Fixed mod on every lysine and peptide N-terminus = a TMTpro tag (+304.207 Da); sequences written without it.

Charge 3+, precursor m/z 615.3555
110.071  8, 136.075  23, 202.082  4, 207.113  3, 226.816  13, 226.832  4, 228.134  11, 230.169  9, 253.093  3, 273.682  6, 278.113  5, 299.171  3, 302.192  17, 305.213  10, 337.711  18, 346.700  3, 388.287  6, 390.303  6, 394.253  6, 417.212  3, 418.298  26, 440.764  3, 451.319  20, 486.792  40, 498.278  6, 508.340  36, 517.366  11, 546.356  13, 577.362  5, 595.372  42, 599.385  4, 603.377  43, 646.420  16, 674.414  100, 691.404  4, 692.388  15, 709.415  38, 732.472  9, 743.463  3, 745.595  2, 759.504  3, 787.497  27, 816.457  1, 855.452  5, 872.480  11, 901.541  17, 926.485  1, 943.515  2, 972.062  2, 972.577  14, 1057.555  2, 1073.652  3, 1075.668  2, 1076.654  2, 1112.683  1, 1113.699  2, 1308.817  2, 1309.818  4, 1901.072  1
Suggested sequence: IQGAINAYNSGK
Confidence: 0.50
Close rivals: IQGALNAYNSGK, 0.50
Leucine and isoleucine cannot be told apart here.
Peaks accounted for for the first candidate:
136.075: Imm-Y
202.082: int NS
228.134: int IN
278.113: int YN
299.171: int AIN
305.213: intact tag
346.700: y(4)-NH3 2+
390.303: a(1)
418.298: b(1)
451.319: y(1)
508.340: y(2)
546.356: b(2)
577.362: y(3)-H2O
595.372: y(3)
603.377: b(3)
646.420: a(4)
674.414: b(4)
691.404: y(4)-H2O
692.388: y(4)-NH3
709.415: y(4)
759.504: a(5)
787.497: b(5)
855.452: y(5)-NH3
872.480: y(5)
901.541: b(6)
926.485: y(6)-NH3
943.515: y(6)
972.577: b(7)
1057.555: y(7)

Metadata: The peptides come from proteins digested with trypsin. The instrument used was Orbitrap Fusion Lumos.